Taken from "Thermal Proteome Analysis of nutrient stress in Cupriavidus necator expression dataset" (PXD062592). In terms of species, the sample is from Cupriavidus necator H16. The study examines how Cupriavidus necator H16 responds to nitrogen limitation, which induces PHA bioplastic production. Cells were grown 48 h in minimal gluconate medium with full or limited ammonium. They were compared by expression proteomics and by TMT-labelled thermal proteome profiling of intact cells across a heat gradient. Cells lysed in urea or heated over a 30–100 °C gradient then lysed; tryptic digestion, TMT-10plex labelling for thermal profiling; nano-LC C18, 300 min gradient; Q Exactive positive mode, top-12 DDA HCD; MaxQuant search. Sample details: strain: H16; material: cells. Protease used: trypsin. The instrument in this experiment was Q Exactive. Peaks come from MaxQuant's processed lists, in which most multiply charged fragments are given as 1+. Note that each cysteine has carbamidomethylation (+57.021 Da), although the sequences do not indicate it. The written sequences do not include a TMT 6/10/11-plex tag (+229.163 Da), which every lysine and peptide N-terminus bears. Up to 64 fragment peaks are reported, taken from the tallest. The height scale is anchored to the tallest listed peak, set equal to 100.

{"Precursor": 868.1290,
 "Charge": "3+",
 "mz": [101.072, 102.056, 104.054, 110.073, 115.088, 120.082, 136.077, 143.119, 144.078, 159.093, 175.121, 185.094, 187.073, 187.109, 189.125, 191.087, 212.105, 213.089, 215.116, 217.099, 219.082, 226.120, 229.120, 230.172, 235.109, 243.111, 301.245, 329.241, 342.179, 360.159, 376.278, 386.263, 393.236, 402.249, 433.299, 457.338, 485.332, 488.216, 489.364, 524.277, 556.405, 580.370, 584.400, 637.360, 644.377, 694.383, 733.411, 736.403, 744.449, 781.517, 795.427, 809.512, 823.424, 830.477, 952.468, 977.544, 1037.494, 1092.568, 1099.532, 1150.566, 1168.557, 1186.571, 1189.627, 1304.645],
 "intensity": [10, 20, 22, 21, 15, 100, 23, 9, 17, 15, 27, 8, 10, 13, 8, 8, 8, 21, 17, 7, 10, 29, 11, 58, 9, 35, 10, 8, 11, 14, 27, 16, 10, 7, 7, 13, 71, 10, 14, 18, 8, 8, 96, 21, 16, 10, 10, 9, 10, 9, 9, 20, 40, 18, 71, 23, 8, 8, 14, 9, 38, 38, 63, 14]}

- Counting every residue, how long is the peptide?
  Peptide length = 21 residues.

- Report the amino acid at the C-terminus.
  Arginine, i.e. R.

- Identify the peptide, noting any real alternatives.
  VGVVPQFDNLDPDFSVIENLR (99%)

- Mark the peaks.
  175.121 -> y1; 402.249 -> y3; 644.377 -> y5; 830.477 -> y7; 977.544 -> y8; 1092.568 -> y9; 1189.627 -> y10; 1304.645 -> y11; 329.241 -> b1; 386.263 -> b2; 485.332 -> b3; 584.400 -> b4; 809.512 -> b6; 952.468 -> y16-H2O^2; 301.245 -> a1; 457.338 -> a3; 556.405 -> a4; 781.517 -> a6; 185.094 -> int DP-CO; 187.109 -> int SV; 213.089 -> int DP; 217.099 -> int FS-H2O; 226.120 -> int PQ; 229.120 -> int LD; 235.109 -> int FS; 360.159 -> int PDF; 488.216 -> int PQFD; 101.072 -> immonium Q; 102.056 -> immonium E; 120.082 -> immonium F; 230.172 -> tag ion

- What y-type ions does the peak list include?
  y1, y3, y5, y7, y8, y9, y10 and y11.

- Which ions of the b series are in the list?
  b1, b2, b3, b4 and b6.

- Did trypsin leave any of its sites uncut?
  It has none.